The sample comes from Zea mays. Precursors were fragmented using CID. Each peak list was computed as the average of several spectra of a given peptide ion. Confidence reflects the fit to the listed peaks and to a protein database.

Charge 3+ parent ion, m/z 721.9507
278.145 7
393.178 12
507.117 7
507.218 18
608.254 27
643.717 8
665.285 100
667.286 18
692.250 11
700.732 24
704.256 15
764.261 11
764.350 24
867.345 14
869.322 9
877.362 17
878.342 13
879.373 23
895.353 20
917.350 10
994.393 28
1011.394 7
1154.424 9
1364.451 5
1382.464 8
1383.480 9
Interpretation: ESNPHC(+57.02)GIDC(+57.02)N(+0.98)DVGTNDMK
ID confidence: 0.99
Calculated monoisotopic mass: 2162.8303 Da | Matched intensity: 80% | Bonds covered: 11 of 18 | Order not shown by the fragments: E1-N3, P4-I8, M18-K19
Peaks accounted for: 278.145 y2; 393.178 y3; 507.218 y4; 608.254 y5; 665.285 y6; 700.732 b12++; 764.261 b7-H2O; 764.350 y7; 877.362 b8-H2O; 878.342 b8-NH3; 879.373 y8; 895.353 b8; 917.350 y16++; 994.393 y9; 1154.424 y10; 1382.464 b12-H2O; 1383.480 b12-H2O iso1